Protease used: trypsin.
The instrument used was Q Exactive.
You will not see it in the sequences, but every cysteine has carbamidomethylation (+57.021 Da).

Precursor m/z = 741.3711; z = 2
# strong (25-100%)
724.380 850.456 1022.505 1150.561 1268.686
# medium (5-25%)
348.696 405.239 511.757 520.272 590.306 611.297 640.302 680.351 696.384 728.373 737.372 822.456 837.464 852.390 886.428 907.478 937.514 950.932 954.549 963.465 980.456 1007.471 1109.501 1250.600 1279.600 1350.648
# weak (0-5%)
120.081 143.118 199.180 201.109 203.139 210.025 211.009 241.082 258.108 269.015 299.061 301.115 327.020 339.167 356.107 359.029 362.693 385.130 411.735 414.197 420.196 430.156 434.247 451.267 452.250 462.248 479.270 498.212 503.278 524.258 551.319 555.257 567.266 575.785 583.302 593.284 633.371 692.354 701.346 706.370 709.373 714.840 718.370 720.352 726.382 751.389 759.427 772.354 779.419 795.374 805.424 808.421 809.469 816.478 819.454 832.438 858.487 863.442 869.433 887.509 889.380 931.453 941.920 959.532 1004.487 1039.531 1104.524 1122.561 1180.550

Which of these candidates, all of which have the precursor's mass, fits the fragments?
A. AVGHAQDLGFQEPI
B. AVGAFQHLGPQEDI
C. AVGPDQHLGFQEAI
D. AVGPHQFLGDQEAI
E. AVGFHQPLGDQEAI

The answer is D. The b and y ions that match come to 1 for A, 1 for B, 8 for C, 13 for D and 11 for E.

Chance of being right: 0.99
Assignments: 203.139 (y2); 462.248 (b5); 590.306 (b6); 737.372 (b7); 850.456 (b8); 907.478 (b9); 1022.505 (b10); 511.757 (b10++); 1150.561 (b11); 575.785 (b11++); 1279.600 (b12); 640.302 (b12++); 1350.648 (b13); 720.352 (b7-NH3); 832.438 (b8-H2O); 1004.487 (b10-H2O); 567.266 (b11-NH3++); 143.118 (a2); 709.373 (a7); 822.456 (a8); 1122.561 (a11); 301.115 (GDQ internal); 414.197 (LGDQ internal); 420.196 (GPHQ internal); 430.156 (GDQE internal); 680.351 (PHQFLG internal); 120.081 (F immonium)